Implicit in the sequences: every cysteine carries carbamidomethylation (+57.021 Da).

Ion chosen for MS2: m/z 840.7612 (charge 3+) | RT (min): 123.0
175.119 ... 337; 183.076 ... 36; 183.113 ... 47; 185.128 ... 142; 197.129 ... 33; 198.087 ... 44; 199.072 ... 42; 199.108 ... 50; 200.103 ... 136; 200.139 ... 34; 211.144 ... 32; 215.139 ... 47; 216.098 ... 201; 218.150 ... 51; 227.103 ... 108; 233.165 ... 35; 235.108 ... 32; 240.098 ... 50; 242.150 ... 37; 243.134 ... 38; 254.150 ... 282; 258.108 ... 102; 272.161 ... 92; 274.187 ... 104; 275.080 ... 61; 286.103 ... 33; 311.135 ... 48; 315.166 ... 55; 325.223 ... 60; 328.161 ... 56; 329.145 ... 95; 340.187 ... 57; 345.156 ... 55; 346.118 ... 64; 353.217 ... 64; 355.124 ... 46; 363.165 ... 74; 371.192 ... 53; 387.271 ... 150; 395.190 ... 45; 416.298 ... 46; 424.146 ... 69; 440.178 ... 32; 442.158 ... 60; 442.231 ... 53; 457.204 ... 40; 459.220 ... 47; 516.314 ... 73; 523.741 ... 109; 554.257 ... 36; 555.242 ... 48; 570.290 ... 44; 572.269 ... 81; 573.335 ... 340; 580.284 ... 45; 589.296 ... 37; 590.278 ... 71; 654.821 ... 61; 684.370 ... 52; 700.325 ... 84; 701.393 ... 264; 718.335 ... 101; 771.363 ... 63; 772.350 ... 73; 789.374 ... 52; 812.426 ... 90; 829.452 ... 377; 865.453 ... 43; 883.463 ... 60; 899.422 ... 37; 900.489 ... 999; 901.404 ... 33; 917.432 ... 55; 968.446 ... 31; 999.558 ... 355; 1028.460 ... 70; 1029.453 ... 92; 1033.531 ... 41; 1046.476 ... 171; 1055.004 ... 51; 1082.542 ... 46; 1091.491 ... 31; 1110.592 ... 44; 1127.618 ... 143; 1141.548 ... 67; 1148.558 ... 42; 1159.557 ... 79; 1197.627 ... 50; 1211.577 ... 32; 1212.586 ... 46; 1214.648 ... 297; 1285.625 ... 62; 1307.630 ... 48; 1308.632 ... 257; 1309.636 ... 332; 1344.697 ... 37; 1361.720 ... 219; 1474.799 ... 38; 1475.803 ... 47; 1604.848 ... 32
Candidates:
  QSSSSLQAQELFSQVAQQGELVR: confident
PTMs: none
Monoisotopic mass: 2519.2616 Da
Precursor error: +0.1 ppm
Explained intensity: 68%
Cleavages seen: 18 of 22
Source protein: Bifunctional glutamate/proline--tRNA ligase (eprs1, A0A8C4NRT5)
Peak annotations: y1+ at 175.119; b2-H2O+ at 198.087; b2-NH3+ at 199.072; internal QA at 200.103; internal EL-CO at 215.139; b2+ at 216.098; internal FS at 235.108; internal QE-H2O at 240.098; internal LQ at 242.150; internal EL at 243.134; internal QE at 258.108; y2+ at 274.187; b3-NH3+ at 286.103; internal AQE-H2O at 311.135; internal SQV at 315.166; internal QAQ at 328.161; internal AQE at 329.145; internal FSQ-H2O at 345.156; internal FSQ at 363.165; internal QEL at 371.192; y3+ at 387.271; y8-NH3++ at 442.231; internal QAQE at 457.204; y4+ at 516.314; b6-H2O+ at 572.269; y5+ at 573.335; b6+ at 590.278; y6-NH3+ at 684.370; b7-H2O+ at 700.325; y6+ at 701.393; b7+ at 718.335; b8-H2O+ at 771.363; b8-NH3+ at 772.350; b8+ at 789.374; y7-NH3+ at 812.426; y7+ at 829.452; y8-NH3+ at 883.463; b9-H2O+ at 899.422; y8+ at 900.489; b9+ at 917.432; y9+ at 999.558; b10-H2O+ at 1028.460; b10-NH3+ at 1029.453; b10+ at 1046.476; y10-NH3+ at 1110.592; y10+ at 1127.618; b11-H2O+ at 1141.548; b11+ at 1159.557; y11-NH3+ at 1197.627; y11+ at 1214.648; y12-NH3+ at 1344.697; y12+ at 1361.720; y13+ at 1474.799; y13+ isotope at 1475.803

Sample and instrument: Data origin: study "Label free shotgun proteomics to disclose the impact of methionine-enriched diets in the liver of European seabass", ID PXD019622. Sampled organism(s): Dicentrarchus labrax. The sample: material: liver; time: 85 days of feeding. Digestion: trypsin. Spectra were acquired on Q Exactive.